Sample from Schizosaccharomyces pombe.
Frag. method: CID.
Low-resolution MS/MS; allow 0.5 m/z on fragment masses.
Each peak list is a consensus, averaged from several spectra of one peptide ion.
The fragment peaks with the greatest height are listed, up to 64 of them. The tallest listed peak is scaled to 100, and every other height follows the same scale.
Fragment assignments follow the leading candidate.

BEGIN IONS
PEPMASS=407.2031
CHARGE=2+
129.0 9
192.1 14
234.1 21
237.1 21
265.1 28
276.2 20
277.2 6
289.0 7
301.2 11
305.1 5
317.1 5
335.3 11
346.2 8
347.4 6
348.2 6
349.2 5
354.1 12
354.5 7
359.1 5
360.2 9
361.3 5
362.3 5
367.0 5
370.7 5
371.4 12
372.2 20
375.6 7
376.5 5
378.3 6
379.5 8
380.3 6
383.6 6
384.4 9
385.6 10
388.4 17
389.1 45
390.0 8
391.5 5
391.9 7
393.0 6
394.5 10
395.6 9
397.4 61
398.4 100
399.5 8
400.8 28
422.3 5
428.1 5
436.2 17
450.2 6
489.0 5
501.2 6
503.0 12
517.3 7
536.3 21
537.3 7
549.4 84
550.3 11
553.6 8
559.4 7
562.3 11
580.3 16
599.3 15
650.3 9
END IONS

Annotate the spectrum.
234.1 = y(2); 349.2 = y(3); 436.2 = y(4); 549.4 = y(5); 650.3 = y(6); 265.1 = b(2); 378.3 = b(3); 580.3 = b(5); 129.0 = y(1)-H2O; 360.2 = b(3)-H2O; 562.3 = b(5)-H2O; 237.1 = a(2); 398.4 = prec-H2O++; 550.3 = y(5) isotope

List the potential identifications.
YTISDSK
Reliability: 98%

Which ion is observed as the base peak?
m/z 398.4 represents prec-H2O++, namely the whole peptide after loss of water.